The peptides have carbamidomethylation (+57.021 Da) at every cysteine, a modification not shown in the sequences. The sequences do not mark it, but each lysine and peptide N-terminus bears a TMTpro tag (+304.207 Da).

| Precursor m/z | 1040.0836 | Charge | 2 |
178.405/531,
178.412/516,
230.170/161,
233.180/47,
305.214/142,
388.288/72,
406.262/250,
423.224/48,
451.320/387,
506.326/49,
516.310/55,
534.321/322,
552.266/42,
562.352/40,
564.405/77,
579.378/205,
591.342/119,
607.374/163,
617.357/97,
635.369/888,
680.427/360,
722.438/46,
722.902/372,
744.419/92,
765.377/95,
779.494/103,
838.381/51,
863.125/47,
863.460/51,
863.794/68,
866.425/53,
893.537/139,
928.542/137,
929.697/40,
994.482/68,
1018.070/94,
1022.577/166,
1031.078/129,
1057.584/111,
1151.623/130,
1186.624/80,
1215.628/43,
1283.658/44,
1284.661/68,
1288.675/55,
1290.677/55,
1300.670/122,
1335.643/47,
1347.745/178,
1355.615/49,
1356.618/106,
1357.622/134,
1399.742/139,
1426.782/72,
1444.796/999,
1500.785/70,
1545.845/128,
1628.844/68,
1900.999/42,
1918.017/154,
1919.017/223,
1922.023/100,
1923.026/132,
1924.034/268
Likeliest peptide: TQTPPVEENVTQK - confident
Molecular formula: C78[13C]14H153N19[15N]4O30 | Theoretical neutral mass: 2078.1505 Da | Precursor error: +1.0 ppm | Cleavages seen: 11 of 12 | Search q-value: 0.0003 | Organism: Homo sapiens | Precursor neutral mass: 2078.153 Da | Residues whose order the peaks leave open: P5-V6
What each peak is: 305.214 is whole tag; 406.262 is b1; 423.224 is int PPVE; 451.320 is y1; 506.326 is a2; 516.310 is b2-H2O; 534.321 is b2; 552.266 is int PPVEE; 562.352 is y2-NH3; 579.378 is y2; 607.374 is a3; 617.357 is b3-H2O; 635.369 is b3; 680.427 is y3; 722.902 is y10^2; 779.494 is y4; 893.537 is y5; 928.542 is b6; 1022.577 is y6; 1031.078 is precursor-H2O^2; 1057.584 is b7; 1151.623 is y7; 1186.624 is b8; 1300.670 is b9; 1347.745 is y9; 1399.742 is b10; 1426.782 is y10-H2O; 1444.796 is y10; 1500.785 is b11; 1545.845 is y11; 1628.844 is b12

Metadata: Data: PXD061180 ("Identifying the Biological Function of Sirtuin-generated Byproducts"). The sample is from Homo sapiens. Sample details: strain: HCT116; material: cell lysate; extract: soluble fraction after 48-58 °C heat gradient; multiplexed treatments: water control, O-acetyl-ADP-ribose, ADP-ribose, nicotinamide, NAD, AMP (1 mM each). Cleaved with trypsin. How were the spectra acquired? On Orbitrap Fusion Lumos, using HCD.